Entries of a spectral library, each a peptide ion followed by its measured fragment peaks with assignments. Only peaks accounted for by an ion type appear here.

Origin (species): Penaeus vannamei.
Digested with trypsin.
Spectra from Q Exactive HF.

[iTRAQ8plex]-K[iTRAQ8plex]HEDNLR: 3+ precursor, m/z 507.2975
110.072 100 immonium H
175.119 73 y(1)
369.257 70 b(1)^2
392.190 19 y(6)^2
402.247 48 y(3)
437.790 17 b(2)^2
501.299 17 precursor-18^3
501.625 16 precursor-17^3
517.274 16 y(4)
559.824 32 b(4)^2
608.341 71 b(5)-17^2
616.848 18 b(5)^2
646.314 28 y(5)
783.377 44 y(6)
Confidence: firm, 99%

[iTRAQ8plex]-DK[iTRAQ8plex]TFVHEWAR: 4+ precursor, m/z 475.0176
110.071 100 immonium H
175.119 34 y(1)
349.671 28 y(5)^2
420.236 15 b(1)
426.769 25 b(2)^2
432.233 24 y(3)
468.288 21 b(3)-18^2
477.294 34 b(3)^2
550.828 34 b(4)^2
561.277 42 y(4)
600.363 18 b(5)^2
698.337 36 y(5)
797.404 11 y(6)
Confidence: firm, 99%